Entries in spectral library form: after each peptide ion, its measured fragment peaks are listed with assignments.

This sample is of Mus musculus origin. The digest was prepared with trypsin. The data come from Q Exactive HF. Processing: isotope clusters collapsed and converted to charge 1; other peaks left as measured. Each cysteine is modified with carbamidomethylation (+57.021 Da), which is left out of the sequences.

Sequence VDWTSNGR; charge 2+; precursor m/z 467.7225
BEGIN PEAKS
70.065: 15
72.081: 100 Imm-V
84.044: 12
84.081: 11
86.096: 63
102.055: 19
110.071: 13
124.039: 12
129.102: 15
130.065: 23
130.086: 11
132.081: 9
136.076: 8
141.066: 60
147.113: 17
156.076: 9
159.076: 73
159.091: 85 Imm-W
169.097: 21
173.092: 8
175.119: 8 y1
178.053: 8
185.164: 13
187.071: 68
187.107: 24 a2
187.143: 8
215.102: 19 b2
215.137: 10
262.139: 28
361.206: 10
362.024: 8
364.023: 9
365.150: 12
433.215: 40 y4
462.255: 22
534.262: 43 y5
575.339: 10
676.387: 9
703.316: 19
720.342: 17 y6
END PEAKS
Certainty: 99%

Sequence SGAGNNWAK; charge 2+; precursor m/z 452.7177
BEGIN PEAKS
70.065: 11
72.081: 30
74.060: 10
84.081: 12 Imm-K-NH3
86.096: 26
87.055: 7 Imm-N
101.071: 22
102.055: 7
105.066: 6
110.071: 40
117.066: 39 a2
129.066: 13
129.102: 18 y1-H2O
130.065: 6
130.086: 16 y1-NH3
133.042: 5
136.076: 7
143.118: 12
145.061: 100 b2
147.112: 34 y1
156.077: 11
159.076: 12
159.090: 6 Imm-W
169.133: 17
171.076: 20
172.072: 6
173.128: 9
174.077: 7
187.071: 8
198.087: 7 b3-H2O
210.025: 46
216.098: 11 b3
217.136: 5
218.150: 16 y2
286.112: 7 int(GNN)
404.231: 7 y3
518.273: 5 y4
553.309: 8
689.335: 13 y6
766.289: 5
END PEAKS
Certainty: 99%

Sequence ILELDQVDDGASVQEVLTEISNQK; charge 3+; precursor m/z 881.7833
BEGIN PEAKS
197.128: 13 int(LT-H2O)
199.180: 34 a2
201.123: 18 int(IS)
210.025: 19
215.139: 21 int(LT)
227.175: 32 b2
228.134: 22 int(QV)
240.097: 15 int(QE-H2O)
241.080: 18
243.110: 16 int(NQ)
243.134: 19 int(LE)
254.149: 18
258.108: 47 int(QE)
258.144: 25 y2-NH3
275.171: 17 y2
326.171: 17
340.152: 16
341.219: 24
343.161: 17 int(DQV)
356.216: 35 b3
357.176: 28 int(LDQ)
372.189: 16 y3-NH3
389.215: 63 y3
476.247: 95 y4
584.334: 14 b5
589.328: 34 y5
619.815: 13
712.384: 28 b6
718.376: 53 y6
743.442: 34
761.451: 17
783.412: 17
811.455: 38 b7
819.420: 100 y7
842.514: 14
932.503: 95 y8
1031.575: 46 y9
1160.616: 39 y10
1169.559: 14 b11
1465.743: 30
END PEAKS
Certainty: 99%